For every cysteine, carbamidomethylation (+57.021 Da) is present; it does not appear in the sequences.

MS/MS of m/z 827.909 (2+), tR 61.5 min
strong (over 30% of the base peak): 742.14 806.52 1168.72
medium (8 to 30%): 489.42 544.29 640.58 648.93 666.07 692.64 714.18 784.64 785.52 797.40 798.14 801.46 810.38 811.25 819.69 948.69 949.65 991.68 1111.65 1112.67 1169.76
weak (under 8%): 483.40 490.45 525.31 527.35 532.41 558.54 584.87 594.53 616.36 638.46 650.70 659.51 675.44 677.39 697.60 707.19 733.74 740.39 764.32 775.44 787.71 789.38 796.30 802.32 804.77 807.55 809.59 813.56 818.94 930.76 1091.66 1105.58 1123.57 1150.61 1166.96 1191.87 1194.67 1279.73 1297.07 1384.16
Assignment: (+43.01)-EVSQGYECGITIKK
Confidence in the match: high
Not ruled out: n/a
Chemical formula: C70H115N19O25S
Backbone bonds with an ion: 8 of 13
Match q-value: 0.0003
Protein's organism: Bacillus subtilis
Observed mass: 1653.803 Da
Residues whose order the peaks leave open: E7-C8, G9-I10, T11-K14
Ion assignments: 489.42 is y4; 490.45 is y4 isotope; 527.35 is b5-NH3; 544.29 is b5; 584.87 is y10²⁺; 648.93 is y11²⁺; 659.51 is y6; 692.64 is y12²⁺; 742.14 is y13²⁺; 801.46 is y7-H2O; 802.32 is y7-H2O isotope; 948.69 is y8; 949.65 is y8 isotope; 1111.65 is y9; 1112.67 is y9 isotope; 1150.61 is y10-H2O; 1168.72 is y10; 1169.76 is y10 isotope; 1279.73 is y11-NH3

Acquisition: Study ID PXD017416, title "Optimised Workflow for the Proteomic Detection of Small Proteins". This one is from Bacillus subtilis subsp. subtilis str. 168. The sample: strain: 168 trp+; material: cells; extract: Lys-C digest; method: LTQ Orbitrap Elite, CID. The technique used to fragment the peptides was CID. MS2 resolution: low (0.5 m/z tolerance).